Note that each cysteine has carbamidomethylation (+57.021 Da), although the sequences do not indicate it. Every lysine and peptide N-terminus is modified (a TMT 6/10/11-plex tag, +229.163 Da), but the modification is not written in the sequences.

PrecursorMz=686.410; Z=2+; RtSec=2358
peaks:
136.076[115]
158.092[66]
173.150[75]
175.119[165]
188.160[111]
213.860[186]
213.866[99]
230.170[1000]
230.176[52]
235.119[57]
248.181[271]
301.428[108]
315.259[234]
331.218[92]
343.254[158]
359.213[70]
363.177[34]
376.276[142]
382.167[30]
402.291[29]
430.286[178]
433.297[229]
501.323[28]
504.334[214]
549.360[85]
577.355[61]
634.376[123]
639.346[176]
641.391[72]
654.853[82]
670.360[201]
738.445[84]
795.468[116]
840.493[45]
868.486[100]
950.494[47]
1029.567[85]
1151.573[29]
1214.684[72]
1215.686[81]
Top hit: ISFGPHAGK (confident)
Chemical formula: C58[13C]8H104N14[15N]2O15
Theoretical neutral mass: 1370.8076 Da
Share of listed intensity explained: 57%
Cleavages seen: 8 of 8
Peptide ends: one end was not made by the enzyme
Order taken from the database: none
Fragment matches: cleaved tag (230.17), a1 (315.26), b1 (343.25), int. GPHA (363.18), y1 (376.28), a2 (402.29), b2 (430.29), y2 (433.30), y3 (504.33), a3 (549.36), b3 (577.36), b4 (634.38), y4 (641.39), y5 (738.45), y6 (795.47), a6 (840.49), b6 (868.49), y8 (1029.57)

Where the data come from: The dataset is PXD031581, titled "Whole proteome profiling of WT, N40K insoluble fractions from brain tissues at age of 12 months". Organism(s): Mus musculus. The sample: run type: fraction series; material: hippocampus; time: 12 months of age; extract: RIPA-insoluble fraction (8 M urea, 2% SDS); tmt mix: wild type and N40K transgenic; fraction: 29. The sample was digested using trypsin. Instrument: Q Exactive HF, HCD.